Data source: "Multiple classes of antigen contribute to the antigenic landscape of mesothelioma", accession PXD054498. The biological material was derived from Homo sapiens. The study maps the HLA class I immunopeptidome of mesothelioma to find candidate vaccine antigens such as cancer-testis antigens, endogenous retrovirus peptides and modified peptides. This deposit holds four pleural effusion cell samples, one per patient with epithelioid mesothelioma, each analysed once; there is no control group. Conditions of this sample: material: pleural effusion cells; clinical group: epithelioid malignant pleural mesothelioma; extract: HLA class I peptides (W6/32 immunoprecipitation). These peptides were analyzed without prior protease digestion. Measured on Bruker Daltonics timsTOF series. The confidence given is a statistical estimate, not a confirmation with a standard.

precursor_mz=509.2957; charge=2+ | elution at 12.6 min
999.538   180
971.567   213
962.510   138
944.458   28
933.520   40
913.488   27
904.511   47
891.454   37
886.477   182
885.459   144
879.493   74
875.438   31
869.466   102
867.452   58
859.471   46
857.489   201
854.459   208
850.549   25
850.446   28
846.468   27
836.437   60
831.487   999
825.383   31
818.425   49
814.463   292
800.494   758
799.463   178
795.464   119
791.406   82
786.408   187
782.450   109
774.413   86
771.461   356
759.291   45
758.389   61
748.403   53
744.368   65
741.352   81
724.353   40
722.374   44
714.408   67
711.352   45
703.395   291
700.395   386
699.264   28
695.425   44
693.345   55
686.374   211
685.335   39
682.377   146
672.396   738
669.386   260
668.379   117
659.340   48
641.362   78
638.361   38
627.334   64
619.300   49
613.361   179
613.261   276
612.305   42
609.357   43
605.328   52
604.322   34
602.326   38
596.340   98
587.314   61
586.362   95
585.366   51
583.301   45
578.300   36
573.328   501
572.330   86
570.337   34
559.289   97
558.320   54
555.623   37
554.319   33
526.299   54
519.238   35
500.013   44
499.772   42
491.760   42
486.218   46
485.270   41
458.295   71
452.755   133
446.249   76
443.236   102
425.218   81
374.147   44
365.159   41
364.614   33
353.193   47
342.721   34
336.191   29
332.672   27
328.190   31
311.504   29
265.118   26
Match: SVKEKNISI (confidence 98%)
Molecular formula: C44H80N12O15
Error: -9.6 ppm
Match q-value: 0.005
Protein's organism: Homo sapiens
Neutral mass: 1016.577 Da
Order taken from the database: S1-V2, E4-K5
Fragment ions:
* 446.249 = y(4)
* 485.270 = int EKNI
* 554.319 = b(5)-H2O
* 572.330 = b(5)
* 668.379 = b(6)-H2O
* 686.374 = b(6)
* 703.395 = y(6)
* 771.461 = a(7)
* 782.450 = b(7)-NH3
* 799.463 = b(7)
* 814.463 = y(7)-NH3
* 831.487 = y(7)
* 869.466 = b(8)-NH3
* 886.477 = b(8)
* 913.488 = y(8)-NH3
Probable co-eluting peptide: SEKVDRAVL (2+, m/z 508.79): y(4) 458.295, y(5) 573.328, y(6) 672.396, b(7) 786.408, y(7) 800.494, b(8) 885.459